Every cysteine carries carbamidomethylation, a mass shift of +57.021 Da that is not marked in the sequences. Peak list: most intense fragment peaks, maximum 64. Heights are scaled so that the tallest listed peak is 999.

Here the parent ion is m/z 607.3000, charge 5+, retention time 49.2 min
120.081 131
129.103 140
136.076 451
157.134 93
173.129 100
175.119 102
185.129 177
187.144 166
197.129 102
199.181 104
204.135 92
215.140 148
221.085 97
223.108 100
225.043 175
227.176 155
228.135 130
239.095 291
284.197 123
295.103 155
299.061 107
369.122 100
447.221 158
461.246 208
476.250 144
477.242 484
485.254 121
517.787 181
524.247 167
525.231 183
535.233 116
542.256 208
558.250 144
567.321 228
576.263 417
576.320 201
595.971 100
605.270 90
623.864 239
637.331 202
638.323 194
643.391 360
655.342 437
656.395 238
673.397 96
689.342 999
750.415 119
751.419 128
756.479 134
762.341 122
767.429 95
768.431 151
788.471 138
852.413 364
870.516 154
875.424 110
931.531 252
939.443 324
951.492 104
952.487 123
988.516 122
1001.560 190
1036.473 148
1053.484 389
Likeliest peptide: (ac)-DLPIQSSLCRQLGQDLLNSYIENEGK (highly likely)
Mods: acetylation on the N-terminus | Calculated monoisotopic mass: 3031.4921 Da | Precursor error: -9.4 ppm | Intensity explained: 28% | Protein's organism: Homo sapiens | Precursor neutral mass: 3031.464 Da
Fragment assignments:
mz,ion
129.103,y1-H2O
136.076,imm. Y
204.135,y2
447.221,y4
558.250,y5-H2O
576.263,y5
689.342,y6
852.413,y7
939.443,y8
1053.484,y9

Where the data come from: The sample was sourced from Homo sapiens. The peptide ions were fragmented by HCD.